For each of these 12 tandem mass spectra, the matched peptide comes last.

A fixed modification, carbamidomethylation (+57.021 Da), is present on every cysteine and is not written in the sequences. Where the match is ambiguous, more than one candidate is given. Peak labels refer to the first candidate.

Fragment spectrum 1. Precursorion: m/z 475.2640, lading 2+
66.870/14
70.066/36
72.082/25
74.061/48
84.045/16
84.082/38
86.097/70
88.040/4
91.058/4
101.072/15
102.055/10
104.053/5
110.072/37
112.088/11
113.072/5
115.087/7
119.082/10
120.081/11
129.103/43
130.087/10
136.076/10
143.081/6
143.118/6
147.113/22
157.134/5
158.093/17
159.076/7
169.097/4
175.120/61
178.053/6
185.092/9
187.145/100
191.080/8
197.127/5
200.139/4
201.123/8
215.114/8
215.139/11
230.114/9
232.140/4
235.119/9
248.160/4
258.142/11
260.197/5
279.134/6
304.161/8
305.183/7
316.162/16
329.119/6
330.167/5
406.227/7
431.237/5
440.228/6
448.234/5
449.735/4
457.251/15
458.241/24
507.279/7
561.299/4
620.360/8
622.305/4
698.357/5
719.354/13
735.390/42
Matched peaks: a1 (74.061); immonium K-NH3 (84.082); immonium L/I (86.097); immonium D (88.040); y1-H2O (129.103); y1-NH3 (130.087); y1 (147.113); a2 (187.145); b2-H2O (197.127); b2 (215.139); y2 (248.160); y3 (305.183); b3 (330.167); y4 (406.227); y5 (507.279); y6 (620.360); y7 (735.390)
Assignment: TLDLTTGTK
Confidence in the match: 0.99

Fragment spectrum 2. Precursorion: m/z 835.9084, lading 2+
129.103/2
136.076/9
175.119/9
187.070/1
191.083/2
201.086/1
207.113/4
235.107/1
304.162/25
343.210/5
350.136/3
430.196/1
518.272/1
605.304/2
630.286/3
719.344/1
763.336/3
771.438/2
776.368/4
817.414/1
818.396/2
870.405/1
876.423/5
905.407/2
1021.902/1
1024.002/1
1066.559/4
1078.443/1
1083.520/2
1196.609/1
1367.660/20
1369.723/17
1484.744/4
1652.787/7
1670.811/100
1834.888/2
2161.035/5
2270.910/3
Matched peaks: y1 (175.119); b2 (187.070); y2 (304.162); y5 (630.286); y7-NH3 (870.405); y9-NH3 (1083.520); y10-NH3 (1196.609); b13 (1367.660); y12 (1369.723); y13 (1484.744); prec (1670.811)
Assignment: GEDGVINVTRPNDER
Confidence in the match: 0.90

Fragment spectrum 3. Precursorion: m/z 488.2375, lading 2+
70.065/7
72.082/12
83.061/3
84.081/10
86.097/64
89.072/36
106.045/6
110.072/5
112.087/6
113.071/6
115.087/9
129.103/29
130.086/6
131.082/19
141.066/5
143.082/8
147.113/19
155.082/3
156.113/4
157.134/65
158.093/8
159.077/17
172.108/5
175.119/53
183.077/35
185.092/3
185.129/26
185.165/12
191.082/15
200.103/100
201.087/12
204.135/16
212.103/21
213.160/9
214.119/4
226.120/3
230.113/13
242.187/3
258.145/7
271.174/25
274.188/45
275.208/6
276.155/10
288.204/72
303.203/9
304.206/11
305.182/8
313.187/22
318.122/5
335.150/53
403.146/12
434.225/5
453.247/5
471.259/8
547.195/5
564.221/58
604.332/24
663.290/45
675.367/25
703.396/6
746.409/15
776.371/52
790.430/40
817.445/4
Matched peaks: immonium V (72.082); immonium L/I (86.097); immonium R-NH3 (112.087); y1-NH3 (158.093); a2 (172.108); y1 (175.119); b2-NH3 (183.077); internal-LV-CO (185.165); b2 (200.103); internal-LV (213.160); internal-VGG (214.119); b3 (313.187); y2-NH3 (318.122); y2 (335.150); y5-NH3 (547.195); y5 (564.221); y6 (663.290); y7 (776.371)
Assignment: AQLVGGDCR
Confidence in the match: 0.99

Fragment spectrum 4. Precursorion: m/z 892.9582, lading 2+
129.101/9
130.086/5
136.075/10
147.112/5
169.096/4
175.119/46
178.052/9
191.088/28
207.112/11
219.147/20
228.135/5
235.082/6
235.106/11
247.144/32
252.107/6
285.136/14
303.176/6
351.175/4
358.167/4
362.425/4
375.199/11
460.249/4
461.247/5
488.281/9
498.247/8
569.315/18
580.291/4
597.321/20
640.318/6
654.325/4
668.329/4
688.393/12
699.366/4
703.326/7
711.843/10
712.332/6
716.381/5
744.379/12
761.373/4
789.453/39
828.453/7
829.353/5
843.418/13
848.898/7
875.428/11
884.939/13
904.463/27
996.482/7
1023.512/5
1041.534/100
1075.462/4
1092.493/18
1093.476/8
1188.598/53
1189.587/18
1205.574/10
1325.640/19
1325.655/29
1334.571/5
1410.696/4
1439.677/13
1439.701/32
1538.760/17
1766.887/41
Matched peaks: y1 (175.119); a2 (219.147); b2 (247.144); internal-NH (252.107); internal-HF (285.136); internal-VNH (351.175); y3-NH3 (358.167); y3 (375.199); b4 (460.249); y4 (488.281); internal-FVNH (498.247); a5 (569.315); b5-NH3 (580.291); b5 (597.321); b11-H2O(2+) (640.318); y11-H2O(2+) (654.325); y6 (688.393); y12-NH3(2+) (711.843); a6 (716.381); b6 (744.379); y13-NH3(2+) (761.373); y7 (789.453); y14(2+) (843.418); y8 (904.463); b8 (996.482); y9-H2O (1023.512); y9 (1041.534); y10 (1188.598); y11 (1325.655); b12 (1410.696); y12 (1439.701); y13 (1538.760)
Assignment: VFVNHFHDTSLIAER
Confidence in the match: 0.99

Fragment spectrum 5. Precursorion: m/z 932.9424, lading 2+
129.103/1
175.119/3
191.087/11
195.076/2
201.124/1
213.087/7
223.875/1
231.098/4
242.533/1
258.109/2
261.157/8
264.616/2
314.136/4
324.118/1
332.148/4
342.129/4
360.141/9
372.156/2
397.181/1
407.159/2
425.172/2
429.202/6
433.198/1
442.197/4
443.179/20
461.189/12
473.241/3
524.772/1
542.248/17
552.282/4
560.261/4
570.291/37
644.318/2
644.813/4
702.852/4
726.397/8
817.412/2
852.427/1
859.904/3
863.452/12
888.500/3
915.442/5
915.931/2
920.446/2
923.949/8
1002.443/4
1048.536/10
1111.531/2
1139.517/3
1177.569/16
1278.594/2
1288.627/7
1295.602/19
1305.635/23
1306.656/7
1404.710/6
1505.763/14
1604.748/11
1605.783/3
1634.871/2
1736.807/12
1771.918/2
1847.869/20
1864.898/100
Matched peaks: y1-H2O (129.103); internal-TV (201.124); b2-H2O (213.087); b2 (231.098); internal-QE (258.109); y3 (261.157); a3 (332.148); b3-H2O (342.129); b3 (360.141); internal-QEN (372.156); a4 (433.198); b4-H2O (443.179); b4 (461.189); y5 (473.241); y10(2+) (524.772); b5-H2O (542.248); y6-H2O (552.282); b5 (560.261); y6 (570.291); y12-H2O(2+) (644.318); y12-NH3(2+) (644.813); y13(2+) (702.852); y7 (726.397); b16(2+) (859.904); y8 (863.452); prec-H2O(2+) (923.949); b9 (1002.443); y10 (1048.536); b10 (1139.517); y11 (1177.569); b11-NH3 (1278.594); y12-NH3 (1288.627); b11 (1295.602); y12 (1305.635); y13 (1404.710); y14 (1505.763); b14 (1604.748); prec (1864.898)
Assignment: (+42.01)-STETVQENAHRPPDGGK
Confidence in the match: 0.99

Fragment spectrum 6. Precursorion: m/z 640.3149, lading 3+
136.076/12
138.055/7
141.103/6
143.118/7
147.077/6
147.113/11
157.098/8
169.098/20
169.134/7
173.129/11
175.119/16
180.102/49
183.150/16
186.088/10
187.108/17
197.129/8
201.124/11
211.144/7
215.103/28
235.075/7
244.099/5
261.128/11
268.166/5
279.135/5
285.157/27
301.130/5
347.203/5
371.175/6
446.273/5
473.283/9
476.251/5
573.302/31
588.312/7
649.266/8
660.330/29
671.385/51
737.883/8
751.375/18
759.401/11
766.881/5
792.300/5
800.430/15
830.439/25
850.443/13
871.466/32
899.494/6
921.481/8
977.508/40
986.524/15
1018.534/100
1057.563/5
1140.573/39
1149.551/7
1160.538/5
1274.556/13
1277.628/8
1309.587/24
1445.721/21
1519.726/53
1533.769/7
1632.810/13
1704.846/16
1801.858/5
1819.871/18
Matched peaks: immonium Y (136.076); y1 (175.119); a2 (187.108); b2 (215.103); y3 (347.203); y4 (476.251); y5 (573.302); y6 (660.330); y7 (759.401); y14(2+) (766.881); y8 (830.439); y9 (977.508); y10 (1140.573); b11 (1160.538); y11 (1277.628); y13 (1445.721); y16 (1704.846); y17-H2O (1801.858); y17 (1819.871)
Assignment: VDATSPAHYFAVSPETAR
Confidence in the match: 0.99

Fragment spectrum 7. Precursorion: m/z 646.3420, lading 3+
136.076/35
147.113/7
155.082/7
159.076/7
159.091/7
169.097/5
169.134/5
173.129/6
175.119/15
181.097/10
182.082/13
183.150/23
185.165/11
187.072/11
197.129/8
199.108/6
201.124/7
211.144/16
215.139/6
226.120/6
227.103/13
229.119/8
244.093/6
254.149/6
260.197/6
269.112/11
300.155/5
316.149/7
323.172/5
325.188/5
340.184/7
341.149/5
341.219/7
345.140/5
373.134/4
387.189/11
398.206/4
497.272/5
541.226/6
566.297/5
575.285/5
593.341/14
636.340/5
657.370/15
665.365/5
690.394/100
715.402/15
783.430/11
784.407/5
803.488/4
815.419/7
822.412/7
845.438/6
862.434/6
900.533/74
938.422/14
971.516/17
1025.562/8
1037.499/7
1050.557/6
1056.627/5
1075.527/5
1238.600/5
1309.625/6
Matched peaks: immonium Y (136.076); internal-PG (155.082); a2 (159.076); internal-PA (169.097); internal-VP-CO (169.134); y1 (175.119); internal-PL-CO (183.150); b2 (187.072); internal-VP (197.129); internal-EP-CO (199.108); internal-PL (211.144); internal-APG (226.120); internal-EP (227.103); b3 (244.093); internal-GVP (254.149); internal-PAPG (323.172); a4 (345.140); b4 (373.134); internal-PGSVG (398.206); internal-PGSVGV (497.272); b6 (541.226); y5 (593.341); y6 (690.394); y8 (900.533); b11 (938.422); b12 (1037.499); y10 (1056.627)
Assignment: ADGEPAPGSVGVPLPGVYVR
Confidence in the match: 0.99

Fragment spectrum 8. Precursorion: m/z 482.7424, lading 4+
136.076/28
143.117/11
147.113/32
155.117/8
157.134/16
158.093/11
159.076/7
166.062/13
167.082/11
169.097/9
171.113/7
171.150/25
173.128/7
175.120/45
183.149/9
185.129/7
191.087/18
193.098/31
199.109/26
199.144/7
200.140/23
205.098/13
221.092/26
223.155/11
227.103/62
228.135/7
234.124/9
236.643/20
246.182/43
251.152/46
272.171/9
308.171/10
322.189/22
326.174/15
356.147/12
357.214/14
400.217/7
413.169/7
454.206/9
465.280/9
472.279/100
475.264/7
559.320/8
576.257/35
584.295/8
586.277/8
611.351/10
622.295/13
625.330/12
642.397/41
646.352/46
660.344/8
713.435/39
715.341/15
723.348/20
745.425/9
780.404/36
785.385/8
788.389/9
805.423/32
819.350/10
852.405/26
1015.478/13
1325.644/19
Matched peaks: y1 (147.113); b2 (200.140); y4(2+) (236.643); y2 (246.182); internal-PEV (326.174); internal-PEE (356.147); y3-H2O (357.214); b4 (400.217); internal-PEEG (413.169); y4 (472.279); b6 (586.277); y6 (660.344); b8 (785.385); y9 (1015.478); b13 (1325.644)
Assignment: AKAEGEQAKPEEGMPEVK
Confidence in the match: 0.99

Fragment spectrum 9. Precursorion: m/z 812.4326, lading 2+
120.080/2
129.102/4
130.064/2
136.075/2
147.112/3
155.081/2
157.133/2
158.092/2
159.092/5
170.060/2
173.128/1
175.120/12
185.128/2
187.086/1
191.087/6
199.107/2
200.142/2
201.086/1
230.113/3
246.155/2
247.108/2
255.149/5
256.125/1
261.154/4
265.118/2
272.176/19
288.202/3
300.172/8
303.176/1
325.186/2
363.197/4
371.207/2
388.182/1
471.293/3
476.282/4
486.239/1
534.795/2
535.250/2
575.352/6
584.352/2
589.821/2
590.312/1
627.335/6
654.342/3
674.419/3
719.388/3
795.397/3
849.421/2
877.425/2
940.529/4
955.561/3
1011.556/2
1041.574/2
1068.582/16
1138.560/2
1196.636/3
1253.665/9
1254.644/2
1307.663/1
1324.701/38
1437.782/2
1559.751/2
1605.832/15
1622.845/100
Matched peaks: internal-LA-CO (157.133); y1-NH3 (158.092); immonium W (159.092); y1 (175.120); internal-LA (185.128); internal-AE (201.086); a2 (272.176); b2 (300.172); y3 (363.197); b3 (371.207); y4 (476.282); y10(2+) (534.795); y5 (575.352); y11-H2O(2+) (589.821); y11-NH3(2+) (590.312); y12(2+) (627.335); y13-NH3(2+) (654.342); y6 (674.419); y14(2+) (719.388); y8 (940.529); y9 (1011.556); y10 (1068.582); y11 (1196.636); y12 (1253.665); y13-NH3 (1307.663); y13 (1324.701); y14 (1437.782)
Assignment: WLAGQGAEHVVLTSR
Confidence in the match: 0.99

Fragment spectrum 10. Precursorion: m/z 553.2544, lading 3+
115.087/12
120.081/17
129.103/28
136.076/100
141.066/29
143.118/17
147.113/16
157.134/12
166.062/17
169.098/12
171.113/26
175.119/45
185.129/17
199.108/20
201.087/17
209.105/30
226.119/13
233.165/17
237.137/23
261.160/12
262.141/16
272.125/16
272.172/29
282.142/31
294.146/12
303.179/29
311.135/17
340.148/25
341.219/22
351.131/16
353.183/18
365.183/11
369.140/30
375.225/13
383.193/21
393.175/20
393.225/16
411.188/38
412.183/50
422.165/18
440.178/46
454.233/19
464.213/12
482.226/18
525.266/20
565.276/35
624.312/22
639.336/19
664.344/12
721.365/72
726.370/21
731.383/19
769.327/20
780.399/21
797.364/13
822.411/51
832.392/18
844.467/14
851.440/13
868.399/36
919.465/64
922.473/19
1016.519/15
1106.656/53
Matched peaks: y1-H2O (129.103); immonium Y (136.076); y1 (147.113); b2 (209.105); y2 (262.141); y3 (375.225); y5 (639.336); y6 (726.370); b7 (769.327)
Assignment: AHPYEGNYSTYLDK
Confidence in the match: 0.90

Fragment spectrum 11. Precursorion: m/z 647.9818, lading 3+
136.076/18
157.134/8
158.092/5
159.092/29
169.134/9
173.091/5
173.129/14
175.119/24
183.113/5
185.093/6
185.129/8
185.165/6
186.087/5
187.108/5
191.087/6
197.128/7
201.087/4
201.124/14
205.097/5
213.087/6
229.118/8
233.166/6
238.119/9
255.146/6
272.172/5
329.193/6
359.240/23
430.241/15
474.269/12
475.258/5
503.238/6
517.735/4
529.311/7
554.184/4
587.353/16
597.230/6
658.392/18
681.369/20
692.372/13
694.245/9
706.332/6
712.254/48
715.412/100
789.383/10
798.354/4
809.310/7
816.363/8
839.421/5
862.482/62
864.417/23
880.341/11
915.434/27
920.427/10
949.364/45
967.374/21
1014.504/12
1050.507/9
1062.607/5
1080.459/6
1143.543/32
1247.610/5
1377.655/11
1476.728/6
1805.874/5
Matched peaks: internal-AI-CO (157.134); y1-NH3 (158.092); internal-SL-CO (173.129); y1 (175.119); internal-SL-H2O (183.113); internal-DP-CO (185.093); internal-AI (185.129); internal-SL (201.124); internal-FG (205.097); internal-DP (213.087); internal-ID (229.118); y3 (359.240); y4 (474.269); y5 (587.353); b6 (597.230); y6 (658.392); b7-H2O (694.245); b7 (712.254); y7 (715.412); b8 (809.310); y8 (862.482); b9 (880.341); b10-H2O (949.364); b10 (967.374); y10 (1062.607); b11 (1080.459)
Assignment: TGHDGEDPASLFGAIDALR
Confidence in the match: 0.99

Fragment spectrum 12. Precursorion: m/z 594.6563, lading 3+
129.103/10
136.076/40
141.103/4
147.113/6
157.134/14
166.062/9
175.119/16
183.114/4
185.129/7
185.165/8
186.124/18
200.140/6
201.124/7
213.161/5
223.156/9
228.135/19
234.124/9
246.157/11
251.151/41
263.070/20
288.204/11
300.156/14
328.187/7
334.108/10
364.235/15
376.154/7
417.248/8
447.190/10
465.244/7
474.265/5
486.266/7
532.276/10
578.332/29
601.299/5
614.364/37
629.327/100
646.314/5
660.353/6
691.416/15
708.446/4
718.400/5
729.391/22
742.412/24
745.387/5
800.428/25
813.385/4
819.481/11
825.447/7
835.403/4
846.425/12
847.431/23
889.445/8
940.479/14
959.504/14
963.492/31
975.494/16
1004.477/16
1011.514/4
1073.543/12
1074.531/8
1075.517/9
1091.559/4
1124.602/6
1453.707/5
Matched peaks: y1-H2O (129.103); immonium Y (136.076); y1 (147.113); a2 (223.156); b2 (251.151); internal-LVD (328.187); b3 (364.235); internal-HLVD (465.244); b5 (578.332); y5 (614.364); b6 (691.416); y6 (729.391); y7 (800.428); b7 (819.481); y8 (963.492); y9-H2O (1073.543); y9-NH3 (1074.531); y9 (1091.559)
Assignment: LHLVDLQYADVRPDK
Confidence in the match: 0.99

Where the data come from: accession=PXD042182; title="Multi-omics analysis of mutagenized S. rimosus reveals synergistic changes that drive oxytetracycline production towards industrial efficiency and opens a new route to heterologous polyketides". Biological source: Streptomyces rimosus subsp. rimosus. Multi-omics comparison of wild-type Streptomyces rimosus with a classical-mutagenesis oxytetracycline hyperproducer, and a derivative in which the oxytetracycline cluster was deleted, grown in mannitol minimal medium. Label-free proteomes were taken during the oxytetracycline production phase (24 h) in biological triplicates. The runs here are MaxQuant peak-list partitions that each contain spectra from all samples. The digest was prepared with trypsin. Note that the instrument was Q Exactive HF. The peak lists were processed by MaxQuant, which moves fragments of known charge to their 1+ m/z.